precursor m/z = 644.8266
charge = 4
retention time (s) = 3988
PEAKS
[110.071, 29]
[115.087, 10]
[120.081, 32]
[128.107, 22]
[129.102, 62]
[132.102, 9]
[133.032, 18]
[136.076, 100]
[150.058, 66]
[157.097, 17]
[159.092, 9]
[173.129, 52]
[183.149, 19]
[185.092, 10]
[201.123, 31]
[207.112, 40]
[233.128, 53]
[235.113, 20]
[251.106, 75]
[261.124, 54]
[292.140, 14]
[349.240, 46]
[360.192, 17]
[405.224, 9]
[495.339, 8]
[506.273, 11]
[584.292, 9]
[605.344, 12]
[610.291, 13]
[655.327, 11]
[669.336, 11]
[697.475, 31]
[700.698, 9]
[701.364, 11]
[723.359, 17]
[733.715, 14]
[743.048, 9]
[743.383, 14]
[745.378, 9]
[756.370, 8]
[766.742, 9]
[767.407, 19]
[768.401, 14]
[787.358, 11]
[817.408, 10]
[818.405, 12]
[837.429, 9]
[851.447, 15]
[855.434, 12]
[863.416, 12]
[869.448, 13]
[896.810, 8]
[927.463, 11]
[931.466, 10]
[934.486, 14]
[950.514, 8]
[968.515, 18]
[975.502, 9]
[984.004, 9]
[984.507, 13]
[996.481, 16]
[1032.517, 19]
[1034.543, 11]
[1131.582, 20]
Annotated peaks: 150.058 y1, 251.106 y2, 610.291 y5, 723.359 y13²⁺, 201.123 b2, 605.344 b6, 768.401 b7, 855.434 b8, 968.515 b9, 1131.582 b10, 863.416 b16²⁺, 927.463 b17²⁺, 984.004 b18²⁺, 743.048 b20³⁺, 837.429 b8-H2O, 950.514 b9-H2O, 173.129 a2, 233.128 YP-CO internal, 261.124 YP internal, 292.140 GPH internal, 360.192 PYV internal, 405.224 GPHL internal, 110.071 immonium H, 136.076 immonium Y, 743.383 b20³⁺ iso1, 984.507 b18²⁺ iso1
Interpretation: VTGPHLYSIYPHGSTDKLPYVTM
ID confidence: 99%
Also possible: nothing close
Error: -0.3 ppm
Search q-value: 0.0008
Measured neutral mass: 2575.277 Da

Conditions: The study's record names Escherichia coli and Homo sapiens. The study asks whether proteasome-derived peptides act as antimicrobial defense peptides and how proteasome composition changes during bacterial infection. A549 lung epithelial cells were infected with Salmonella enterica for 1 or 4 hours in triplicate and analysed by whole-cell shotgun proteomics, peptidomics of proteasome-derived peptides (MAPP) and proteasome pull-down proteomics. Sample details: strain: A549; material: cells. Protease: none. Instrument = Orbitrap Exploris 480; fragmentation = HCD.